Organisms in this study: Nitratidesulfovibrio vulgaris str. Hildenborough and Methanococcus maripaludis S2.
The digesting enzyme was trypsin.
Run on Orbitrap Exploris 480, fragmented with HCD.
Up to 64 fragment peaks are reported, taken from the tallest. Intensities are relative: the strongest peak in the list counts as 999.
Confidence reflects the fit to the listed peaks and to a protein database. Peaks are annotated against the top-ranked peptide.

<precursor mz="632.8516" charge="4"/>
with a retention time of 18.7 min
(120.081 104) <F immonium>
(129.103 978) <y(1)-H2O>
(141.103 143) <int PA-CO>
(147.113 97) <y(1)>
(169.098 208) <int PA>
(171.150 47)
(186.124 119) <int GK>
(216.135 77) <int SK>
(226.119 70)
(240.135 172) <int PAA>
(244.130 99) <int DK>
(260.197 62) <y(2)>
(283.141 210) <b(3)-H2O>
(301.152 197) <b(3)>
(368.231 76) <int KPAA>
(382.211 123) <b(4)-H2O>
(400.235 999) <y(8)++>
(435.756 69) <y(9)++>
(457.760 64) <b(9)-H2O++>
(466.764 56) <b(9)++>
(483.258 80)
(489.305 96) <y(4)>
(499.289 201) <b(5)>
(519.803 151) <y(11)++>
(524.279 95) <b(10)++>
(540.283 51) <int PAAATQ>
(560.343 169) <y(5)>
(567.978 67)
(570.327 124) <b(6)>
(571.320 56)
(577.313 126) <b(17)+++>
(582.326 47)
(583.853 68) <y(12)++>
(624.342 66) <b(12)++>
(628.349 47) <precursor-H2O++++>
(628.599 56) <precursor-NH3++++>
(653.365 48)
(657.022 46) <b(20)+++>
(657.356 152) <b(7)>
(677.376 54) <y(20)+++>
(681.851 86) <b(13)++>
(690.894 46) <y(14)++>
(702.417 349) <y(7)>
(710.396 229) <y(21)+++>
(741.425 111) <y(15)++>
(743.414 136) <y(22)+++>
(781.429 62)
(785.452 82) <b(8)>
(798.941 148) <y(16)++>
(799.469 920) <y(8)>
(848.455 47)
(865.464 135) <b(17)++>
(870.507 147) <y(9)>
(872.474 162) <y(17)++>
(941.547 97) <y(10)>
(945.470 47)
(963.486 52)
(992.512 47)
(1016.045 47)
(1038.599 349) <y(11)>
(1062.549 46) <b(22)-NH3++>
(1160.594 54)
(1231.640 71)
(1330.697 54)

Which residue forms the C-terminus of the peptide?
The residue is lysine (K).

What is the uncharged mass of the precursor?
2527.377 Da, calculated as (m/z − 1.00728) × 4.

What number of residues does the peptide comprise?
25 residues.

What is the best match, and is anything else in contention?
DGKVVASKFDTVDKPAAPAAATQLK, confident